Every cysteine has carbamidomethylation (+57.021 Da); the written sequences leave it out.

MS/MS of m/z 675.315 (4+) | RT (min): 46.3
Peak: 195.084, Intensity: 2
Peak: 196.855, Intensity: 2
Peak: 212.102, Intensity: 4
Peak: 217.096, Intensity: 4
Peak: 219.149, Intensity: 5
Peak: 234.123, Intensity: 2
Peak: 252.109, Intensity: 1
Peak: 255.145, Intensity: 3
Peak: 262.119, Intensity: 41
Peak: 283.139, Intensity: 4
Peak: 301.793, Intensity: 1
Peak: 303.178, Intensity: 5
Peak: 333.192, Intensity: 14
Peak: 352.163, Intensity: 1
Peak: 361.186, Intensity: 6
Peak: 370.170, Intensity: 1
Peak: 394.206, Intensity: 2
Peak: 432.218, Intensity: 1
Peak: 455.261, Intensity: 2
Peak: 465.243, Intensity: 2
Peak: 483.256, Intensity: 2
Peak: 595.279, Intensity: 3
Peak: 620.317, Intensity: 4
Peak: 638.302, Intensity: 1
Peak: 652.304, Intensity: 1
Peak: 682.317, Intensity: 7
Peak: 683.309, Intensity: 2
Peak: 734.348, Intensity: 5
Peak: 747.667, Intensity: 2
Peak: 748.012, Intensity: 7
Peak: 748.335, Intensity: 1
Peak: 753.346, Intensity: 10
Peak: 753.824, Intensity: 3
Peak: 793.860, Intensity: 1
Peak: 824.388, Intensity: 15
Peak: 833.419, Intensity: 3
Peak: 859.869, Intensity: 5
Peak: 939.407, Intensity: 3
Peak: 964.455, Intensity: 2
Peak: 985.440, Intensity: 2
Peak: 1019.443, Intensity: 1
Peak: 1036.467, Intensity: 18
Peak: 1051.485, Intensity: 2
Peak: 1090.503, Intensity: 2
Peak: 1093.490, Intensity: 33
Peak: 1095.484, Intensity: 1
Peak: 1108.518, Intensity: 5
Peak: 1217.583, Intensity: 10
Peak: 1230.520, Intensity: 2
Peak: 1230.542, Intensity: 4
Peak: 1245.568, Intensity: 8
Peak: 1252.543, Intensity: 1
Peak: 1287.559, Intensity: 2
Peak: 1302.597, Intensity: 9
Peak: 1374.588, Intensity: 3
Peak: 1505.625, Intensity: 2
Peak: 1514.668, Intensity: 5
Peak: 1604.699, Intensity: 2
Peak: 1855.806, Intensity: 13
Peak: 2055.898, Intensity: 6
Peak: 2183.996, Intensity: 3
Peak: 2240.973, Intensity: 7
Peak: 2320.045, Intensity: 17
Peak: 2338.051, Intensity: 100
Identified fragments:
| m/z | ion |
|---|---|
| 2338.051 | y24 |
| 262.119 | b3 |
| 1093.490 | y11 |
| 1036.467 | y10 |
| 2320.045 | y24-H2O |
| 824.388 | y8 |
| 333.192 | a4 |
| 1855.806 | y18 |
| 753.346 | y7 |
| 682.317 | y6 |
| 2240.973 | y23 |
| 361.186 | b4 |
| 2055.898 | y20 |
| 303.178 | y3 |
| 859.869 | y17²⁺ |
| 283.139 | PGGA internal |
| 212.102 | PGG internal |
| 1230.542 | y12 |
| 1374.588 | y14 |
| 2183.996 | y22 |
| 595.279 | y5 |
| 939.407 | y9 |
| 747.667 | y23³⁺ |
| 1604.699 | y16 |
| 1505.625 | y15 |
| 234.123 | a3 |
| 964.455 | b21-H2O²⁺ |
| 483.256 | PGGASL internal |
| 1287.559 | y13 |
| 1019.443 | y10-NH3 |
| 793.860 | y16-H2O²⁺ |
| 432.218 | y4 |
| 370.170 | PGGAS internal |
| 252.109 | HN internal |
Possible identities:
1. GGFVPGGASLHNVMSGHGPDAASYEGAR (99%)
Mods: none; Calculated monoisotopic mass: 2697.2354 Da; Backbone bonds with an ion: 21 of 27; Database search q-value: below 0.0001; Source protein: homogentisate 1,2-dioxygenase (SMACR_00712, A0A8S8ZWT7); Organism: Sordaria macrospora; Observed mass: 2697.231 Da; Order not shown by the fragments: G1-F3, G7-A8, S9-L10, G26-R28

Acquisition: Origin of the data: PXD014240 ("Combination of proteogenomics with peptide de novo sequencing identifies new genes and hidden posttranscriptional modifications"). Sample from Sordaria macrospora. Sample conditions: strain: R19027 (wild type); genotype: wild type; genome: PRJNA391581; material: mycelium; time: 7 days; medium: BMM liquid medium; method: trypsin digestion, pH 8. Protein digestion was performed with trypsin.